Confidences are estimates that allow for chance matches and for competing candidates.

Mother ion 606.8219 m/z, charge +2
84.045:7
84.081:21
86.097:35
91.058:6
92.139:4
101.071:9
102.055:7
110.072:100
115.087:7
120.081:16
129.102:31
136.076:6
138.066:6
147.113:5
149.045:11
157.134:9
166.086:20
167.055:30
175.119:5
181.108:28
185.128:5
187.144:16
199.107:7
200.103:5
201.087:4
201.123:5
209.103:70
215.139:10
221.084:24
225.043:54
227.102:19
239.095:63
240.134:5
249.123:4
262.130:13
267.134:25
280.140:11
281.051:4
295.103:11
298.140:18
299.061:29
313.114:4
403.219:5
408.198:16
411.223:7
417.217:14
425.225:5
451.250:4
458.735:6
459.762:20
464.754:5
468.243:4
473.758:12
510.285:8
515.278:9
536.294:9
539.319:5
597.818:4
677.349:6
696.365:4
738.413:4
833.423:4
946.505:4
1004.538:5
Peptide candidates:
- HAAQKPEALTF | 99%
Formula: C55H85N15O16
Precursor error: -0.5 ppm
Matched intensity: 60%
Backbone bonds with an ion: 8 of 10
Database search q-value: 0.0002
Source protein: Large ribosomal subunit protein uL13 (rplM, C7G8L1)
Precursor neutral mass: 1211.629 Da
Peak labels:
84.045:7 [imm. E-18]
84.081:21 [imm. K-17]
86.097:35 [imm. L/I]
91.058:6 [n/a]
92.139:4 [n/a]
101.071:9 [imm. Q]
102.055:7 [imm. E]
110.072:100 [imm. H]
115.087:7 [n/a]
120.081:16 [imm. F]
129.102:31 [n/a]
136.076:6 [n/a]
138.066:6 [n/a]
147.113:5 [n/a]
149.045:11 [n/a]
157.134:9 [internal-AL-28]
166.086:20 [y1]
167.055:30 [n/a]
175.119:5 [n/a]
181.108:28 [a2]
185.128:5 [internal-AL]
187.144:16 [internal-LT-28]
199.107:7 [internal-PE-28]
200.103:5 [internal-AQ]
201.087:4 [internal-EA]
201.123:5 [n/a]
209.103:70 [b2]
215.139:10 [internal-LT]
221.084:24 [n/a]
225.043:54 [n/a]
227.102:19 [internal-PE]
239.095:63 [n/a]
240.134:5 [n/a]
249.123:4 [y2-18]
262.130:13 [b3-18]
267.134:25 [y2]
280.140:11 [b3]
281.051:4 [n/a]
295.103:11 [n/a]
298.140:18 [internal-PEA]
299.061:29 [n/a]
313.114:4 [n/a]
403.219:5 [n/a]
408.198:16 [b4]
411.223:7 [internal-PEAL]
417.217:14 [b8^2]
425.225:5 [n/a]
451.250:4 [y4]
458.735:6 [n/a]
459.762:20 [n/a]
464.754:5 [b9-18^2]
468.243:4 [n/a]
473.758:12 [b9^2]
510.285:8 [n/a]
515.278:9 [b10-18^2]
536.294:9 [b5]
539.319:5 [n/a]
597.818:4 [p-18^2]
677.349:6 [y6]
696.365:4 [n/a]
738.413:4 [n/a]
833.423:4 [b8]
946.505:4 [b9]
1004.538:5 [y9]

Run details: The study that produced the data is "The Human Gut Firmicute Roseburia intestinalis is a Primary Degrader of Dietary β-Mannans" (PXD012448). Species sampled: Roseburia intestinalis L1-82. The study asks how the gut Firmicute Roseburia intestinalis degrades dietary β-mannans. Cultures grown on YCFA with glucose or acetylated galactoglucomannan (AcGGM) as sole carbon source were compared by label-free proteomics of gel-fractionated proteins. Sample conditions: strain: L1-82; genome: PRJNA30005; medium: YCFA with 0.5% acetylated galactoglucomannan; time: mid-exponential phase. The proteins were cleaved with trypsin. Instrument: Q Exactive (fragmentation by HCD).